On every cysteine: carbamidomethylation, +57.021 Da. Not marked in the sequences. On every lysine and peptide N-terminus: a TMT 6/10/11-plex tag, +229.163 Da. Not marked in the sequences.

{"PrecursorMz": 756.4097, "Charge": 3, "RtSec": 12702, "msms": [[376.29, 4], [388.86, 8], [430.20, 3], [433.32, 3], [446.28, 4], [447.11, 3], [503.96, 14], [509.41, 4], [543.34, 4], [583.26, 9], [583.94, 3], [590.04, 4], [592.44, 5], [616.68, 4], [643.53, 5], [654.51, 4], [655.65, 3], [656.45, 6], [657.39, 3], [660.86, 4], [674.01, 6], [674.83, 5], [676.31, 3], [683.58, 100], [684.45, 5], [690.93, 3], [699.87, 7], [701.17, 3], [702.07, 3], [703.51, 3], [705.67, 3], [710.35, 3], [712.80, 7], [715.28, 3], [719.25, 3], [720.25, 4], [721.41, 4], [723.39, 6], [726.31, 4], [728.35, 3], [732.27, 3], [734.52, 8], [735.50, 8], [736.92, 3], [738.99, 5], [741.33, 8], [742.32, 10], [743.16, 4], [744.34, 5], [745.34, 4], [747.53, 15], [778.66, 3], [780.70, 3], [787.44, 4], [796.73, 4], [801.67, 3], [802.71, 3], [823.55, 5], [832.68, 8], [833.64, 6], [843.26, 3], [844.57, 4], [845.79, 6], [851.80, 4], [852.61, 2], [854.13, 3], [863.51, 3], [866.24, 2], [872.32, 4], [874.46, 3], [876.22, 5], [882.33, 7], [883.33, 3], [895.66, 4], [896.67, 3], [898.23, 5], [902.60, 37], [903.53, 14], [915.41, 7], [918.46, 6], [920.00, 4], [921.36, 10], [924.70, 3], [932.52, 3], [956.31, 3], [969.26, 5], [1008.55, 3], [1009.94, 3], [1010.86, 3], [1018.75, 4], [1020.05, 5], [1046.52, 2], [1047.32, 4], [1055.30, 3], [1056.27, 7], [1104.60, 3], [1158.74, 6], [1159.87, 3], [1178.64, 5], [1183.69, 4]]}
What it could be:
  TVILMDPFDDDLMKR, very strong
Modified residues: only the fixed ones
Theoretical neutral mass: 2266.2107 Da
Error: -1.5 ppm
Bonds covered: 7 of 14
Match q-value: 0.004
Protein match: Long-chain-fatty-acid--CoA ligase 5 (Acsl5, O88813)
Protein positions: 208-222
Organism: Rattus norvegicus
Stretches of unproven order: T1-V2, P7-D9, L12-R15
Interpreted peaks: 388.86 [y4^2+], 503.96 [y6^2+], 683.58 [y9^2+], 741.33 [y10^2+], 430.20 [b2], 543.34 [b3], 656.45 [b4], 787.44 [b5], 902.60 [b6], 657.39 [b4 iso1], 903.53 [b6 iso1]

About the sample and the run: Organism(s): Rattus norvegicus. Sample details: strain: Han Wistar (RjHan:WI); time: 12 weeks on diet; diet: CDAA and CSAA animals mixed in one TMT plex. Digest: trypsin. The spectra come from Orbitrap Fusion Lumos, and fragmentation was by CID. Fragment tolerance: 0.5 m/z.